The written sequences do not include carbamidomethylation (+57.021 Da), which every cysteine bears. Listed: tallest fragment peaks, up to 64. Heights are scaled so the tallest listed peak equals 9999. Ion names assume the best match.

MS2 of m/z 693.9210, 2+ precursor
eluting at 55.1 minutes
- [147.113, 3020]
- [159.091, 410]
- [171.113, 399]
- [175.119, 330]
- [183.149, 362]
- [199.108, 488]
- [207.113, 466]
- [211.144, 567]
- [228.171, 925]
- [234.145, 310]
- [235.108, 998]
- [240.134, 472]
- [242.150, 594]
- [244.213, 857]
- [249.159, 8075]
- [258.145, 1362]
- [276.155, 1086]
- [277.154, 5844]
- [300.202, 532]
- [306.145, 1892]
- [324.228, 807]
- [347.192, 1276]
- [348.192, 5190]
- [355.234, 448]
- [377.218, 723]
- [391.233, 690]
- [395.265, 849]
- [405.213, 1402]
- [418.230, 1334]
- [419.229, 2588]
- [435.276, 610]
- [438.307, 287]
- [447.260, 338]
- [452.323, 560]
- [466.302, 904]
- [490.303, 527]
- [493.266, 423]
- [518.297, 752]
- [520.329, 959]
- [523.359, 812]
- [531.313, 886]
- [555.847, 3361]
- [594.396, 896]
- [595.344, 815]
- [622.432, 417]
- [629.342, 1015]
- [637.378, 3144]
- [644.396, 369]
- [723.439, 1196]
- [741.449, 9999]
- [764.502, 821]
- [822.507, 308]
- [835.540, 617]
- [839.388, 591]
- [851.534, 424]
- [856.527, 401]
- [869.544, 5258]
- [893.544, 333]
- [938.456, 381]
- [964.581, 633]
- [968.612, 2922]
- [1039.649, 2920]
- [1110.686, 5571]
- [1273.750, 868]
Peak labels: y7 = 741.449 | a2 = 249.159 | b2 = 277.154 | y11 = 1110.686 | y8 = 869.544 | b3 = 348.192 | y11 2+ = 555.847 | y12 2+ = 637.378 | y1 = 147.113 | y9 = 968.612 | y10 = 1039.649 | b4 = 419.229 | internal YAA = 306.145 | internal YAAV = 405.213 | y2-H2O = 258.145 | y4 = 418.230 | y3 = 347.192 | y7-H2O = 723.439 | y2 = 276.155 | internal YA = 235.108 | y10 2+ = 520.329 | internal VK = 228.171 | internal PLLAA = 466.302 | y5 = 531.313 | y12 = 1273.750 | internal PLLA = 395.265 | internal PLLAAE = 595.344 | internal PLL = 324.228 | b5 = 518.297 | a4 = 391.233 | y8 2+ = 435.276 | internal AAV = 242.150 | internal PL = 211.144 | internal KPLL = 452.323 | a5 = 490.303 | internal YA-CO = 207.113 | y8-H2O = 851.534 | b8 = 856.527 | internal AV = 171.113 | y6 = 644.396 | internal PL-CO = 183.149 | internal VKPL = 438.307
Putative peptide: IYAAVKPLLAAEK
Certainty: 0.99
Next best: none
Mods: none; Elemental formula: C66H111N15O17; Monoisotopic mass: 1385.8282 Da; Precursor error: -0.6 ppm; Explained intensity: 87%; Bonds covered: 12 of 12; Organism: Entamoeba histolytica

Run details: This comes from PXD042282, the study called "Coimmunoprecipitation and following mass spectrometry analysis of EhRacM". Organism(s): Entamoeba histolytica HM-1:IMSS. Conditions of this sample: strain: HM-1:IMSS; material: trophozoites; genotype: empty vector (pEhEx-HA mock); treatment: DSP crosslinking; medium: BIS medium; extract: anti-HA co-immunoprecipitation eluate. The digest was prepared with trypsin. Instrument = Orbitrap Fusion Lumos.